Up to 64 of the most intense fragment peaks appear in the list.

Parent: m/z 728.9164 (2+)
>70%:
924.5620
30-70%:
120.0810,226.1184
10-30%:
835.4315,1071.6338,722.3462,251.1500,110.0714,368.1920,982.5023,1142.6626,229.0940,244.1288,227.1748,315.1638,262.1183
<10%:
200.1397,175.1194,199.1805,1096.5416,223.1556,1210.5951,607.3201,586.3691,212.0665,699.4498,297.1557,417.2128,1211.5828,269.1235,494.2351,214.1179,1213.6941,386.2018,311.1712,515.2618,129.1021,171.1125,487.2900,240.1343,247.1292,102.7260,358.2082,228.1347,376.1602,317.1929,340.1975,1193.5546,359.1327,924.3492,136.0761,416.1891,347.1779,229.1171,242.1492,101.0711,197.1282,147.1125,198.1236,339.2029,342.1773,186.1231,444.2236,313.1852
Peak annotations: 175.1194 y1 +R | 317.1929 y3 +AA | 487.2900 y5 +AV | 586.3691 y6 +V | 699.4498 y7 +I | 924.5620 y9 +PQ | 1071.6338 y10 +F | 1142.6626 y11 +A | 1213.6941 y12 +A | 244.1288 b3 +GSV | 315.1638 b4 +A | 386.2018 b5 +A | 226.1184 b3-H2O | 297.1557 b4-H2O | 368.1920 b5-H2O | 515.2618 b6-H2O | 358.2082 a5 | 171.1125 internal VA | 242.1492 internal QI | 313.1852 internal AVAA | 339.2029 internal PQI | 444.2236 internal AFPQ | 101.0711 immonium Q | 120.0810 immonium F
Sequences that fit:
1) GSVAAFPQIVAVAAR - 99%
Mods: none | Elemental formula: C66H109N19O18 | Theoretical neutral mass: 1455.8198 Da | Precursor error: -1.1 ppm | Bonds covered: 9 of 14 | Protein's organism: Taeniopygia guttata | Order taken from the database: G1-V3, P7-Q8, A11-V12

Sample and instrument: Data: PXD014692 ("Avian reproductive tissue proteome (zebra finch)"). Material from Taeniopygia guttata was analysed. Experimental condition: run type: fraction series; extract: RIPA buffer protein extract, SDS-PAGE in-gel tryptic digest. The peptides come from proteins digested with trypsin. The measurements used Q Exactive as the mass spectrometer and HCD for fragmentation.